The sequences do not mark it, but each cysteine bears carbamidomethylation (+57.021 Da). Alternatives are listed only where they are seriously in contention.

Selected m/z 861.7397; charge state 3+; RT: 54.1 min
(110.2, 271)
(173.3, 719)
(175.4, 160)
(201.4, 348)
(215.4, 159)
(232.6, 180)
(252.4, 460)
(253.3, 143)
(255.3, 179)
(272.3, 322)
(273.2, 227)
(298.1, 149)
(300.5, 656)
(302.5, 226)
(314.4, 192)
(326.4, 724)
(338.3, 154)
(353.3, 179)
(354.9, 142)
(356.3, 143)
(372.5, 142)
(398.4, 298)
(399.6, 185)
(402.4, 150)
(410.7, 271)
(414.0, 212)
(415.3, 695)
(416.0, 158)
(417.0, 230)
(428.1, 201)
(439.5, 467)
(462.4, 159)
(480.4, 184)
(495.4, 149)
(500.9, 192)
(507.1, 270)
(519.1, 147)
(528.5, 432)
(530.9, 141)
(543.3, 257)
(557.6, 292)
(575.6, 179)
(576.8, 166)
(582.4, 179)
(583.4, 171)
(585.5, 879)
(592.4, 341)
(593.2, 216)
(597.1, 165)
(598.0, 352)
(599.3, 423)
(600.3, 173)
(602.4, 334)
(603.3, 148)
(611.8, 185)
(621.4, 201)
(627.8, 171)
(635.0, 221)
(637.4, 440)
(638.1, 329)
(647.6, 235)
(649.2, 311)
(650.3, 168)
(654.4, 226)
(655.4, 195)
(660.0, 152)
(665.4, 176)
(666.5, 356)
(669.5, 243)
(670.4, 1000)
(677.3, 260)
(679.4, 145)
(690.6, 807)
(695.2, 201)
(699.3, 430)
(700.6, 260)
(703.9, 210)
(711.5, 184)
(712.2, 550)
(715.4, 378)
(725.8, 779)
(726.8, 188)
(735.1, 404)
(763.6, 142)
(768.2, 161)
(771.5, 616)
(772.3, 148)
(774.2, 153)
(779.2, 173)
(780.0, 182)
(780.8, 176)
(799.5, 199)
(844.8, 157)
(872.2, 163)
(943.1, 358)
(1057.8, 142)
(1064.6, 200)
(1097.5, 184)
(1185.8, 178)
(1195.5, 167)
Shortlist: {"SIVQGCHNSAELTAEITTACTYR via the M+1 peak": "fairly high"}
Mods: only the fixed ones | Formula: C106H172N32O39S2 | Cleavages seen: 12 of 22 | Protein match: Beta-1-syntrophin (Sntb1, Q99L88) | Taxon: Mus musculus | Order taken from the database: S1-I2, V3-E11, I16-T17
Fragment annotation: [(175.4, "y1"), (338.3, "y2"), (439.5, "y3"), (599.3, "y4"), (670.4, "y5"), (771.5, "y6"), (1185.8, "y10"), (700.6, "y12²⁺"), (201.4, "b2"), (592.4, "b11²⁺"), (649.2, "b12²⁺"), (699.3, "b13²⁺"), (735.1, "b14²⁺"), (799.5, "b15²⁺"), (582.4, "y4-NH3"), (173.3, "a2"), (272.3, "a3"), (300.5, "b3 or y4²⁺"), (110.2, "immonium H"), (600.3, "y4 isotope")]

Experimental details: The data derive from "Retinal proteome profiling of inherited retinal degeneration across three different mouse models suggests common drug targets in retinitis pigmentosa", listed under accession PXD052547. The sample originates from Mus musculus. Sample details: material: retina; genotype: RhoP23H/WT heterozygous; health: retinitis pigmentosa model (autosomal dominant). The digestion used trypsin. The measurements used Orbitrap Fusion Lumos as the mass spectrometer and HCD for fragmentation. Fragment masses are of low resolution, good to about 0.5 m/z.